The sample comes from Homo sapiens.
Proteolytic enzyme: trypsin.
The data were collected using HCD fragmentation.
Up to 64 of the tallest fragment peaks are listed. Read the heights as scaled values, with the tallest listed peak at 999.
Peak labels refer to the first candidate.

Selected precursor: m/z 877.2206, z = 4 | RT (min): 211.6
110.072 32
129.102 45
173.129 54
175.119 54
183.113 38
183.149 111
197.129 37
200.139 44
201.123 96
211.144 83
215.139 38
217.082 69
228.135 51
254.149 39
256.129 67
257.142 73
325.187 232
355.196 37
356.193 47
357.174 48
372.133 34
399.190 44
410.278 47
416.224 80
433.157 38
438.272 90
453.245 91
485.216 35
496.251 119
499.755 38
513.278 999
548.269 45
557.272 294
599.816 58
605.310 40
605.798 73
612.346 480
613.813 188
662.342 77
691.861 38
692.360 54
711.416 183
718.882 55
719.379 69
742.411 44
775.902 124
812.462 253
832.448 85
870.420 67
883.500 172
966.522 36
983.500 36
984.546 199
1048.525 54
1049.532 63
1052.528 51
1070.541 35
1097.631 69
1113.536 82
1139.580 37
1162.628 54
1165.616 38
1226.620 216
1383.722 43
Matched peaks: 110.072 [imm(H)], 173.129 [internal-IS-CO], 175.119 [y_1], 183.113 [internal-IS-H2O], 183.149 [internal-IP-CO], 197.129 [internal-VP], 200.139 [internal-IN-CO], 201.123 [internal-IS], 211.144 [internal-IP], 215.139 [internal-LT], 217.082 [internal-SE], 228.135 [internal-IN], 257.142 [y_5++], 325.187 [internal-PIN], 372.133 [b_3], 416.224 [y_4], 433.157 [internal-SETD], 438.272 [internal-IPIN], 485.216 [b_4], 496.251 [y_5-NH3], 499.755 [b_10++], 513.278 [y_5], 548.269 [b_11-H2O++], 557.272 [b_11++], 612.346 [y_6], 613.813 [b_12++], 662.342 [b_13++], 711.416 [y_7], 718.882 [b_14++], 719.379 [b_14++ isotope], 775.902 [b_15++], 812.462 [y_8], 832.448 [b_16++], 883.500 [y_9], 984.546 [y_10], 1048.525 [b_20++], 1049.532 [b_11-CH4SO], 1097.631 [y_11], 1113.536 [b_11], 1139.580 [b_22-H2O++], 1162.628 [b_12-CH4SO], 1226.620 [b_12]
Proposed peptides: {"M(ox)SHLKVGSAADIPINISETDLSLLTATVVPPSGR": "very strong"}
Mods: oxidation on M1 | Formula: C152H257N41O51S | Monoisotopic mass: 3504.8498 Da | Precursor mass error: +1.0 ppm | Intensity explained: 83% | Cleavages seen: 19 of 33 | Observed mass: 3504.853 Da | Stretches of unproven order: M1-H3, K5-A10, S17-D20, L21-L23, P31-G33